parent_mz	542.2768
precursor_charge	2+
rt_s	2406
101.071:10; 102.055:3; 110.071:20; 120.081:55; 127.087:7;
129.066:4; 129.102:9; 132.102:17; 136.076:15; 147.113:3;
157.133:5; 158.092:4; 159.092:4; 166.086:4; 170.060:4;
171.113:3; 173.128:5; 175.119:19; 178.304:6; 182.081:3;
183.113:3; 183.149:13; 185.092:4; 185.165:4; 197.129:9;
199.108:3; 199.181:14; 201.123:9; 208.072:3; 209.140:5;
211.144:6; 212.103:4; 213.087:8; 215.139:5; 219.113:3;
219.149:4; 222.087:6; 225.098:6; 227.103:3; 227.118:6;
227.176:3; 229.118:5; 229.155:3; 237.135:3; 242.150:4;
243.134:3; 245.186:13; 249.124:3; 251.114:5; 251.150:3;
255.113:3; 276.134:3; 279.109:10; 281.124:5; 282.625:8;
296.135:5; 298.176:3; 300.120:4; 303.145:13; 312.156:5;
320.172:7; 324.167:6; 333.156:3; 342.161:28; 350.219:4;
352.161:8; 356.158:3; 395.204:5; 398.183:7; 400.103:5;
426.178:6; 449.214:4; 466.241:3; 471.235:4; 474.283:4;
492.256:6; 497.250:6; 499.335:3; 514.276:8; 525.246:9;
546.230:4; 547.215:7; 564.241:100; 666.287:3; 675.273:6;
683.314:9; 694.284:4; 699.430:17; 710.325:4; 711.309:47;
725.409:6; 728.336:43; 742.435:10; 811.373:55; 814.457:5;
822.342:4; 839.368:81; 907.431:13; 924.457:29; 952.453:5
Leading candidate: YREDFQLL
Confidence: 0.99
Mods: none
Molecular formula: C50H74N12O15
Calculated mass: 1082.5397 Da
Mass error: -0.6 ppm
Intensity explained: 49%
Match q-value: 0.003
Organism: Scylla paramamosain
Termini: one end was not made by the enzyme
Order taken from the database: Y1-R2
Annotation: 132.102 y1; 245.186 y2; 320.172 b2; 449.214 b3; 564.241 b4; 282.625 b4++; 711.309 b5; 356.158 b5++; 839.368 b6; 952.453 b7; 227.176 y2-H2O; 303.145 b2-NH3; 546.230 b4-H2O; 547.215 b4-NH3; 694.284 b5-NH3; 822.342 b6-NH3; 683.314 a5; 811.373 a6; 924.457 a7; 101.071 imm Q; 102.055 imm E; 120.081 imm F; 136.076 imm Y

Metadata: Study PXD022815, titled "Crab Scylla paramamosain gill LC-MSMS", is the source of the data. The sample was obtained from Scylla paramamosain. The digestion used trypsin. Fragmentation was carried out by HCD, with Orbitrap Fusion Lumos as the instrument.